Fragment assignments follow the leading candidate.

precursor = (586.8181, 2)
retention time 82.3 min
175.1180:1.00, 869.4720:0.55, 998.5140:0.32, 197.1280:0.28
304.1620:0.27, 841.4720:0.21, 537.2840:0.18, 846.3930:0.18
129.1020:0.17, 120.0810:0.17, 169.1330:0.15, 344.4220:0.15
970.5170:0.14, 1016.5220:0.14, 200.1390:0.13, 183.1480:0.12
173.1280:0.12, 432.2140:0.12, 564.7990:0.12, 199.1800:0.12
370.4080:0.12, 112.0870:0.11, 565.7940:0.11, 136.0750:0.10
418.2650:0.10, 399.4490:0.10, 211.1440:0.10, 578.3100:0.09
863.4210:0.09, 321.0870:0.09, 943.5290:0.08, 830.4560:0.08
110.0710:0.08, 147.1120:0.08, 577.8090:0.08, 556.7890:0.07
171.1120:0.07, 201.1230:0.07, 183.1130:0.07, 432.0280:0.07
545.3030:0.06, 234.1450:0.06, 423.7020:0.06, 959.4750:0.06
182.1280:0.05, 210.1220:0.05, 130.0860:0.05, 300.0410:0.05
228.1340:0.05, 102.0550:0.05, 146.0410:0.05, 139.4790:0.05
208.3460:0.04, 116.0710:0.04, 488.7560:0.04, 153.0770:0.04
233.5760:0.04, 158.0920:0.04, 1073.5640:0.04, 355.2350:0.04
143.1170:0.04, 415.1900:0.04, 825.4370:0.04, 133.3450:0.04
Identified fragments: y1 +R 175.1180, y2 +E 304.1620, y7 863.4210, y7^2+ 432.2140, y8^2+ +L 488.7560, y9 +P 1073.5640, y9^2+ 537.2840, b2 +VP 197.1280, b8 869.4720, b9 +E 998.5140, y1-NH3 158.0920, y7-NH3 846.3930, y7-NH3^2+ 423.7020, y8-NH3 959.4750, a2 169.1330, a8 841.4720, a9 970.5170, precursor-H2O^2+ 577.8090, int PL-CO 183.1480, int PL 211.1440, imm E 102.0550, imm R-NH3 112.0870, precursor-H2O^2+ isotope 578.3100
Call: VPLPPLTEER with a sodium ion in place of a proton (+21.982 Da) (unlocalised)
Confidence in the match: 0.90
Competing matches: none
Source protein: Ribosome-recycling factor (frr, P0A807); Location: 100-109

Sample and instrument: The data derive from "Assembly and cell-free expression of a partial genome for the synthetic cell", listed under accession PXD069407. Sample details: material: cell-free expression reaction (PURE system); time: 16 h at 37 °C; extract: tryptic digest. Proteins were proteolysed with trypsin. Analysis was carried out on Q Exactive.